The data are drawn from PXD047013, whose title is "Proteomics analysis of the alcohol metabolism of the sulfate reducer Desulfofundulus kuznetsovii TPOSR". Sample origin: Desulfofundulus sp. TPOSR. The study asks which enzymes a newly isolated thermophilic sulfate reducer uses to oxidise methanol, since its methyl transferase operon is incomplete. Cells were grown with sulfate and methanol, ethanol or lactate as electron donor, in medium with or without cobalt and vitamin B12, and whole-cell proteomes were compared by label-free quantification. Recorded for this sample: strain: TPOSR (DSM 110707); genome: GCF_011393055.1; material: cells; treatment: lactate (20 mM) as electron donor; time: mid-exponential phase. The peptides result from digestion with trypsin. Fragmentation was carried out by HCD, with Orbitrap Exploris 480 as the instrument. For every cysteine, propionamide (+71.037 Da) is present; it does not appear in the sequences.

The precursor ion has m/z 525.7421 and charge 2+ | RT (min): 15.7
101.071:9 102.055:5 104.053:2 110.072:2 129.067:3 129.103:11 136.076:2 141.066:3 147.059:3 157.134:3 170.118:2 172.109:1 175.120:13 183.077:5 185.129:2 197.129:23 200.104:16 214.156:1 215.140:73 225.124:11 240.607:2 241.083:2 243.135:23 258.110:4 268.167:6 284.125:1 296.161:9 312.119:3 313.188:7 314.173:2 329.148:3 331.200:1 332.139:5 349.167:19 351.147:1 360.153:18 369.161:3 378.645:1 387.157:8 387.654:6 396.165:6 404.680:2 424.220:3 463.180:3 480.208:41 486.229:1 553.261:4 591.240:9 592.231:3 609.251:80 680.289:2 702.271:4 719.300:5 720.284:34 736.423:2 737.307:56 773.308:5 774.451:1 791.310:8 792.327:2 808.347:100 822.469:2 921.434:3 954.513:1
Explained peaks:
- y1, 175.120
- y2, 349.167
- y3, 480.208
- y4, 609.251
- y5, 737.307
- y5^2, 369.161
- y6, 808.347
- y6^2, 404.680
- y7, 921.434
- b2, 243.135
- b3, 314.173
- y2-NH3, 332.139
- y3-NH3, 463.180
- y4-H2O, 591.240
- y5-H2O, 719.300
- y5-NH3, 720.284
- y5-H2O^2, 360.153
- y6-NH3^2, 396.165
- b2-H2O, 225.124
- b3-H2O, 296.161
- b4-H2O, 424.220
- b5-H2O, 553.261
- a1, 102.055
- a2, 215.140
- internal LA-CO, 157.134
- internal AQ-CO, 172.109
- internal LA, 185.129
- internal AQ, 200.104
- internal QE, 258.110
- internal LAQ, 313.188
- internal AQE, 329.148
- Q immonium, 101.071
- M immonium, 104.053
Peptide call: ELAQEMCR - 99%
Modifications: only the fixed ones
Chemical formula: C41H71N13O15S2
Precursor error: +5.9 ppm
Share of listed intensity explained: 83%
Cleavages seen: 7 of 7
Observed mass: 1049.470 Da
Stretches of unproven order: none